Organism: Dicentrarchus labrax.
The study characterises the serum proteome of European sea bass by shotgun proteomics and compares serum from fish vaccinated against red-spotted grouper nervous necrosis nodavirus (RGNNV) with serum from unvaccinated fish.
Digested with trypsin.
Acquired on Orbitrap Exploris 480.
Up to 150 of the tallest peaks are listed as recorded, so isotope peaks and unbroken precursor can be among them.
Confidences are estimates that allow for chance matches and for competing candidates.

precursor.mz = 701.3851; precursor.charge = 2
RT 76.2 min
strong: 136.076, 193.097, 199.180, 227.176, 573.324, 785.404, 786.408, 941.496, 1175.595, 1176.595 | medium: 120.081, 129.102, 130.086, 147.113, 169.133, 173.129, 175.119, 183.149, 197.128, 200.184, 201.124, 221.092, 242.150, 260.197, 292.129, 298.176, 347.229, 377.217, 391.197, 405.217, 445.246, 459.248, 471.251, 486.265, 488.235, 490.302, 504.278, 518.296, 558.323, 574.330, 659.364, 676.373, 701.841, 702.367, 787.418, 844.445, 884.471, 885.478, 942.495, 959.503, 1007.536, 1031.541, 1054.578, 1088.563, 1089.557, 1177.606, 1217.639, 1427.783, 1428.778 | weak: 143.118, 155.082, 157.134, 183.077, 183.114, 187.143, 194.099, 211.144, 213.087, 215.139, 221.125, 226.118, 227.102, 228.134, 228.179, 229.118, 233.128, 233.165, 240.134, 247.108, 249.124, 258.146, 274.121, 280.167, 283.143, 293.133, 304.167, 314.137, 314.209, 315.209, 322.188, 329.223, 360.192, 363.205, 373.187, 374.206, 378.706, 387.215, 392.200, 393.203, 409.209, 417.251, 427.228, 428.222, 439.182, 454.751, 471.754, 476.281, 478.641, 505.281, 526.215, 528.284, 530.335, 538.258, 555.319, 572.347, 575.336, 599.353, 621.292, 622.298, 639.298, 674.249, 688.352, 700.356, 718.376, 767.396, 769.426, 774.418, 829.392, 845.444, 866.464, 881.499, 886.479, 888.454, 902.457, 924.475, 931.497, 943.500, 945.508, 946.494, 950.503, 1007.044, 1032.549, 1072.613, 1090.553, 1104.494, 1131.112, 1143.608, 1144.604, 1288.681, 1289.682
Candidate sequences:
1. ILSGFVPDPESLK, probability 0.99
Mods: none
Monoisotopic mass: 1400.7551 Da
Error: +0.4 ppm
Share of listed intensity explained: 57%
Backbone bonds with an ion: 11 of 12
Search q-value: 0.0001
Measured neutral mass: 1400.756 Da
Stretches of unproven order: P9-E10
Ions assigned:
immonium F	120.08
y1-H2O	129.10
y1-NH3	130.09
y1	147.11
internal VP-CO	169.13
internal LS-CO	173.13
internal LS-H2O	183.11
internal VP	197.13
a2	199.18
a2 13C	200.18
internal LS	201.12
internal PD	213.09
internal PE	227.10
b2	227.18
b2 13C	228.18
internal LSG-H2O	240.13
internal LSG	258.15
y2	260.20
internal SGF	292.13
internal SGF 13C	293.13
internal GFV	304.17
internal PES	314.14
b3	314.21
y3	347.23
internal SGFV	391.20
internal SGFV 13C	392.20
internal VPDP	409.21
internal PDPE	439.18
y4-NH3	459.25
a5	490.30
b5	518.30
internal PDPES	526.22
y5-H2O	555.32
y5	573.32
y5 13C	574.33
y5 13C2	575.34
b6-H2O	599.35
internal PDPESL	639.30
y6	688.35
y7-H2O	767.40
y7	785.40
y7 13C	786.41
y7 13C2	787.42
y8-H2O	866.46
y8	884.47
y8 13C	885.48
y8 13C2	886.48
y9	1031.54
y9 13C	1032.55
y10	1088.56
y11	1175.60
y11 13C	1176.60
y11 13C2	1177.61
y12	1288.68
y12 13C	1289.68